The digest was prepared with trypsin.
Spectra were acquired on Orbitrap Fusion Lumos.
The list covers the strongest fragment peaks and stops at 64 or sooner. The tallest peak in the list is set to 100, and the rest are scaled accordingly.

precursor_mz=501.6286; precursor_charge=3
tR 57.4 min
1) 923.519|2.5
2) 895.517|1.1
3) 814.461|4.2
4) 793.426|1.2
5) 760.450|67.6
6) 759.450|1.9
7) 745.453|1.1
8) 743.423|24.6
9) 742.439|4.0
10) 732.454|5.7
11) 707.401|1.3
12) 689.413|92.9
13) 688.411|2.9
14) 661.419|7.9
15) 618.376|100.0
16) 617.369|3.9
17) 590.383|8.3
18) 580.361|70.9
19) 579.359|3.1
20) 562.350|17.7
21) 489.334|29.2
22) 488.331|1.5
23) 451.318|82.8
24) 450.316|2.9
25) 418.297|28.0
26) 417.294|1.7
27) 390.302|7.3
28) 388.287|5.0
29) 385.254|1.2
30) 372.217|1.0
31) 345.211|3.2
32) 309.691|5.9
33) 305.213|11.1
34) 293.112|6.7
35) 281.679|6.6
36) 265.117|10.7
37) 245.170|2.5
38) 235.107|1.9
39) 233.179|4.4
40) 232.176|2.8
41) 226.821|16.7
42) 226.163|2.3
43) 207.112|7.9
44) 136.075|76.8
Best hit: (tmtpro)-LAEAAYEK(tmtpro)
Confidence: near certain
Modifications: a TMTpro tag on the N-terminus and a TMTpro tag on K8 | Molecular formula: C56[13C]14H113N11[15N]4O20 | Calculated monoisotopic mass: 1501.8637 Da | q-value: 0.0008
Peak labels:
1) 923.519|2.5 "b6+"
2) 895.517|1.1 "a6+"
3) 814.461|4.2 "y4+"
4) 793.426|1.2 "?"
5) 760.450|67.6 "b5+"
6) 759.450|1.9 "?"
7) 745.453|1.1 "?"
8) 743.423|24.6 "y3+"
9) 742.439|4.0 "b5-H2O+"
10) 732.454|5.7 "a5+"
11) 707.401|1.3 "?"
12) 689.413|92.9 "b4+"
13) 688.411|2.9 "?"
14) 661.419|7.9 "a4+"
15) 618.376|100.0 "b3+"
16) 617.369|3.9 "?"
17) 590.383|8.3 "a3+"
18) 580.361|70.9 "y2+"
19) 579.359|3.1 "?"
20) 562.350|17.7 "y2-H2O+"
21) 489.334|29.2 "b2+"
22) 488.331|1.5 "?"
23) 451.318|82.8 "y1+"
24) 450.316|2.9 "?"
25) 418.297|28.0 "b1+"
26) 417.294|1.7 "?"
27) 390.302|7.3 "a1+"
28) 388.287|5.0 "?"
29) 385.254|1.2 "?"
30) 372.217|1.0 "y3++"
31) 345.211|3.2 "?"
32) 309.691|5.9 "?"
33) 305.213|11.1 "cleaved tag"
34) 293.112|6.7 "internal YE"
35) 281.679|6.6 "y2-H2O++"
36) 265.117|10.7 "internal YE-CO"
37) 245.170|2.5 "?"
38) 235.107|1.9 "internal AY"
39) 233.179|4.4 "?"
40) 232.176|2.8 "?"
41) 226.821|16.7 "?"
42) 226.163|2.3 "y1++"
43) 207.112|7.9 "internal AY-CO"
44) 136.075|76.8 "imm(Y)"